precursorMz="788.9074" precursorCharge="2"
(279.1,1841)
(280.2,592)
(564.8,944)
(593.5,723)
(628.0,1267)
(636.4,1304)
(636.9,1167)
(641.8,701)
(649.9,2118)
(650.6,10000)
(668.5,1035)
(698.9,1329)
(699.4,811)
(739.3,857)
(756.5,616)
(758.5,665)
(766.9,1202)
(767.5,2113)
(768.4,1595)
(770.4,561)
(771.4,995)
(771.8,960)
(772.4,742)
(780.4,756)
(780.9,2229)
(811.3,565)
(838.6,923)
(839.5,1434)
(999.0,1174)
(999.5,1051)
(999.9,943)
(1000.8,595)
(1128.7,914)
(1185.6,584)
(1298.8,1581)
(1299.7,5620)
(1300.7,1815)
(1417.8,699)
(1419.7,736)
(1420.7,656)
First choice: [TMTpro]-HIIVAC[Carbamidomethyl]EGNPY - 99%
Mods: a TMTpro tag on the N-terminus and carbamidomethylation on C6; Chemical formula: C64[13C]7H110N16[15N]2O20S; Calculated monoisotopic mass: 1575.8040 Da; Precursor error: -2.4 ppm; Backbone bonds with an ion: 4 of 10; Protein match: Ribonuclease pancreatic (RNASE1, P61823); Protein positions: 131-141; Precursor neutral mass: 1575.800 Da; Order taken from the database: H1-I3, C6-N9, P10-Y11
Matched peaks: 650.6 = b3-H2O, 649.9 = b9(2+), 767.5 = b4, 279.1 = y2, 1298.8 = b9, 668.5 = b3, 838.6 = b5, 739.3 = y6

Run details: In terms of species, the sample is from Homo sapiens. Sample conditions: material: cultured cells; extract: OOPS interface (RNA-bound proteins); mixed conditions: mesothelioma patient-derived cell lines 7T, 8T, 13T and healthy primary control cells. Enzyme: trypsin. Data were collected with CID fragmentation on Orbitrap Fusion Lumos. Fragment m/z values are accurate only to about 0.5.